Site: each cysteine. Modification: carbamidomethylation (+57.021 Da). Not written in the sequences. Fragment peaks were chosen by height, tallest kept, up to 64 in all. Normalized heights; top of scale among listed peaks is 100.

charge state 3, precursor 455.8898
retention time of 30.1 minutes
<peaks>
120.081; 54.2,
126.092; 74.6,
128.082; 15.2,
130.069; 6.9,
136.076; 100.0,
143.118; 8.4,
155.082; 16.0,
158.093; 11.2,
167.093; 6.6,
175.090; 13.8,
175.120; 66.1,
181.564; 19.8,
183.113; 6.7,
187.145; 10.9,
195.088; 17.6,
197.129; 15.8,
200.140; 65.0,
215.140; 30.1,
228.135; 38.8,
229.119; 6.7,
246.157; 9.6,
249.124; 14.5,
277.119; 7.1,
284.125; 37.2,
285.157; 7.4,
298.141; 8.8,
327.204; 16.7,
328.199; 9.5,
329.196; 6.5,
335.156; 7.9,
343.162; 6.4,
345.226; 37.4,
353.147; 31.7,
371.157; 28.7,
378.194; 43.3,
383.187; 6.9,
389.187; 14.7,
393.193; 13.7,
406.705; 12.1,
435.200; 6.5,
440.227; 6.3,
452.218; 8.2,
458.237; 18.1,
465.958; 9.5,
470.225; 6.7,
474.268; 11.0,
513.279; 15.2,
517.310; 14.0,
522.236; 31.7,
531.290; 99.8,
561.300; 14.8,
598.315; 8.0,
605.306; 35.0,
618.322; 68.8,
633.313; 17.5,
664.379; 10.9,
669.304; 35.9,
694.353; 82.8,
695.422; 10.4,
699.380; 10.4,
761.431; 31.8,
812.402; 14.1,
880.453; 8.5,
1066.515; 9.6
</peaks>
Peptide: MAPGESVYGEK[Acetyl]R
Probability correct: 99%
Next best: none
Mods: acetylation on K11 | Elemental formula: C58H92N16O20S | Precursor mass error: +5.9 ppm | Matched intensity: 42% | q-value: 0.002 | Taxon: Saccharomyces cerevisiae | Observed mass: 1364.648 Da | Specificity: one end was not made by the enzyme
Assigned peaks: 126.092 imm(K(ac)-NH3), 136.076 imm(Y), 143.118 imm(K(ac)), 158.093 y1-NH3, 175.090 a2, 175.120 y1, 284.125 internal PGE, 328.199 y2-NH3, 345.226 y2, 371.157 internal PGES, 470.225 internal PGESV, 474.268 y3, 513.279 y4-H2O, 531.290 y4, 694.353 y5, 880.453 y7, 1066.515 y9

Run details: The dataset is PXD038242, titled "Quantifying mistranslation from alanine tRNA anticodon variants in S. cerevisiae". Sample: Saccharomyces cerevisiae. Sample conditions: material: cells; medium: medium lacking leucine and uracil. The protease used was trypsin. Instrument: Orbitrap Eclipse; fragmentation: HCD.